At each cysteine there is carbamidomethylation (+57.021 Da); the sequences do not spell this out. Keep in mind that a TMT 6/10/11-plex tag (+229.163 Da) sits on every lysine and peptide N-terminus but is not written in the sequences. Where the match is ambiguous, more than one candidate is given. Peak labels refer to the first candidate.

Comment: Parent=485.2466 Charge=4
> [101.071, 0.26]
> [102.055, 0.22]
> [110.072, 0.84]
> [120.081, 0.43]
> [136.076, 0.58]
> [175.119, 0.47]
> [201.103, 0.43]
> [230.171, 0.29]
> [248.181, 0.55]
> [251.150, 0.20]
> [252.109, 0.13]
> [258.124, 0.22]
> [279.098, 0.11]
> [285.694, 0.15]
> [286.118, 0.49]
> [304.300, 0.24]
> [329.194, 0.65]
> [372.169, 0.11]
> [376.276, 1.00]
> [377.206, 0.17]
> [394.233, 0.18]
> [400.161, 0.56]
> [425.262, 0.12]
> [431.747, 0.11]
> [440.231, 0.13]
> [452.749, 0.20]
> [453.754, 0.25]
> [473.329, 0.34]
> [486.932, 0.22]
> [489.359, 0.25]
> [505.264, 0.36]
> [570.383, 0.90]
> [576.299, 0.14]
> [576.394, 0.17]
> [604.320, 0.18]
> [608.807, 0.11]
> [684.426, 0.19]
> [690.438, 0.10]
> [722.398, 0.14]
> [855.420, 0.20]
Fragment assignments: 110.072: imm H | 329.194: y3 | 175.119: y1 | 120.081: imm F | 505.264: b2 | 230.171: tag ion | 101.071: imm Q | 102.055: imm E | 855.420: y7 | 604.320: y5 | 377.206: b1 | 576.299: b3 | 608.807: y10-NH3²⁺
What it could be: {"M(+15.99)QAEQLHNHFQPGR": 0.99}
Mods: oxidation on M1
Chemical formula: C80[13C]4H129N26[15N]O24S
Error: +2.3 ppm
Cleavages seen: 7 of 13
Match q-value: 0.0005
Protein: Tafazzin family protein (Tafazzin, A0A0G2K0X0)
Measured neutral mass: 1936.957 Da
Order taken from the database: E4-H7, N8-H9, F10-Q11, P12-G13

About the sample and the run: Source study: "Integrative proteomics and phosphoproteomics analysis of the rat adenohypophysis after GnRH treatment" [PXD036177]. Sample organism: Rattus norvegicus. Sample conditions: material: adenohypophysis; multiplexed conditions: negative control and GnRH (gonadorelin) treated. Proteins were subjected to digestion with trypsin. Fragmentation: HCD; instrument: Q Exactive HF.